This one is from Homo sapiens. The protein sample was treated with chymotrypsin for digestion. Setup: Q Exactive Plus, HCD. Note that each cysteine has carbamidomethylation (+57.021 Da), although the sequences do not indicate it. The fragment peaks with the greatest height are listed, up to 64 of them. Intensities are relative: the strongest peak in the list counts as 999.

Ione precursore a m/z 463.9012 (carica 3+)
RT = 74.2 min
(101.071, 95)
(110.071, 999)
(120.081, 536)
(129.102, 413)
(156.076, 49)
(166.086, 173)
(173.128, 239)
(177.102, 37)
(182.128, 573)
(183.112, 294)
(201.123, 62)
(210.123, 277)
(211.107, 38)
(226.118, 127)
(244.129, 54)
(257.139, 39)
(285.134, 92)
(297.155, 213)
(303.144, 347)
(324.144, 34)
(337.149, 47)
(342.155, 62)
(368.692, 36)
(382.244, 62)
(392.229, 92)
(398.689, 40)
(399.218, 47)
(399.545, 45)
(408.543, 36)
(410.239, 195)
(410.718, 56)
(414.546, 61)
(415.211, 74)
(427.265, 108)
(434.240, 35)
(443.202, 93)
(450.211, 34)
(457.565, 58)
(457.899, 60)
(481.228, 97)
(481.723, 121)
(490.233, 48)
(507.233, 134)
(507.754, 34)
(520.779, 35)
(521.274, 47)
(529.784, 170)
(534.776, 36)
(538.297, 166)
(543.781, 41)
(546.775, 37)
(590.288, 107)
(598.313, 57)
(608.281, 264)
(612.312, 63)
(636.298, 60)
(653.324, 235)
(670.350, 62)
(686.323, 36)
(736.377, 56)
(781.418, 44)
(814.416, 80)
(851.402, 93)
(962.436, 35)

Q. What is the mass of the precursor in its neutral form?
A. 1388.682 Da [(m/z − 1.00728) × 3].

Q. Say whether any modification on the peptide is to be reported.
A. Yes. To report: cyclisation to pyroglutamate on the N-terminus.

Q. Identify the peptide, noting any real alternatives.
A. (-17.03)-QVSLQDKTGFHF [probable, 90%]

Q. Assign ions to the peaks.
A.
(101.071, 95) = immonium Q
(110.071, 999) = immonium H
(120.081, 536) = immonium F
(129.102, 413) = none
(156.076, 49) = none
(166.086, 173) = y1
(173.128, 239) = int. SL-CO
(177.102, 37) = none
(182.128, 573) = none
(183.112, 294) = a2
(201.123, 62) = int. SL
(210.123, 277) = none
(211.107, 38) = b2
(226.118, 127) = none
(244.129, 54) = int. DK
(257.139, 39) = none
(285.134, 92) = y2-H2O
(297.155, 213) = none
(303.144, 347) = y2
(324.144, 34) = none
(337.149, 47) = none
(342.155, 62) = int. GFH
(368.692, 36) = y6++
(382.244, 62) = none
(392.229, 92) = none
(398.689, 40) = none
(399.218, 47) = none
(399.545, 45) = none
(408.543, 36) = none
(410.239, 195) = none
(410.718, 56) = none
(414.546, 61) = none
(415.211, 74) = none
(427.265, 108) = none
(434.240, 35) = int. KTGF
(443.202, 93) = int. TGFH
(450.211, 34) = y3
(457.565, 58) = none
(457.899, 60) = none
(481.228, 97) = y8-H2O++
(481.723, 121) = y8-NH3++
(490.233, 48) = y8++
(507.233, 134) = y4
(507.754, 34) = none
(520.779, 35) = none
(521.274, 47) = b5-H2O
(529.784, 170) = none
(534.776, 36) = none
(538.297, 166) = none
(543.781, 41) = none
(546.775, 37) = y9++
(590.288, 107) = y10++
(598.313, 57) = none
(608.281, 264) = y5
(612.312, 63) = none
(636.298, 60) = b6-H2O
(653.324, 235) = none
(670.350, 62) = none
(686.323, 36) = none
(736.377, 56) = y6
(781.418, 44) = none
(814.416, 80) = none
(851.402, 93) = y7
(962.436, 35) = y8-NH3